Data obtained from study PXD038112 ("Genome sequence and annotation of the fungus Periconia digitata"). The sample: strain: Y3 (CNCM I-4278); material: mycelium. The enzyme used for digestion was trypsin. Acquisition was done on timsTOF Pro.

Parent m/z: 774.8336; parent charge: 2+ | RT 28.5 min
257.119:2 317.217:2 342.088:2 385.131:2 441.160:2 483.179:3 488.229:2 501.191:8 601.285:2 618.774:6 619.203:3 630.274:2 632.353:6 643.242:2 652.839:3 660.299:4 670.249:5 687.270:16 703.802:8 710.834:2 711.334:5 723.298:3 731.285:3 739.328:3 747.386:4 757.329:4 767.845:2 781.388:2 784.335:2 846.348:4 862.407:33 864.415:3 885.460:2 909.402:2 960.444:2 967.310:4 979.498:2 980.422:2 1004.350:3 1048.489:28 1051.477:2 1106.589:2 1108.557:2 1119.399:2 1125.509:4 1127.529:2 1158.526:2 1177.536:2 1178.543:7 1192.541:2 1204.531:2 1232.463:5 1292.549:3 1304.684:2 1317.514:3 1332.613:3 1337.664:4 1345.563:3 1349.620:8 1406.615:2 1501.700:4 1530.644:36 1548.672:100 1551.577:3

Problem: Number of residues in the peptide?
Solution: Peptide length = 14 residues.

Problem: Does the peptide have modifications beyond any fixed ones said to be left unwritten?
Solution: No, nothing to report.

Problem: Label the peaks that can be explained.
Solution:
y3 +IGK	317.217
y6 +SDL	632.353
y7 +D	747.386
y8 +D	862.407
y9 +W	1048.489
y10 +E	1177.536
y11 +D	1292.549
y12 +N	1406.615
y12++	703.802
y13++ +A	739.328
b3 +AAN	257.119
b5 +DE	501.191
b6 +W	687.270
b9 +DDS	1004.350
b10 +D	1119.399
b11 +L	1232.463
b12 +I	1345.563
b5-H2O	483.179
b6-NH3	670.249
prec	1548.672

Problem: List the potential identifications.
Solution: {"AANDEWDDSDLIGK": 0.99}

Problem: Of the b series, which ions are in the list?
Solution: b3, b5, b6, b9, b10, b11 and b12.

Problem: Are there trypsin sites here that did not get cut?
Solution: Missed cleavages: none.

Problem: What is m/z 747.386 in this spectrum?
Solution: The signal at m/z 747.386 corresponds to y7, namely the last 7 residues (DSDLIGK), charge 1+.

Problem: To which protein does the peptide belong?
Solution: C3H1-type domain-containing protein (PDIGIT_LOCUS8598, A0A9W4UGG2), residues 395 to 408.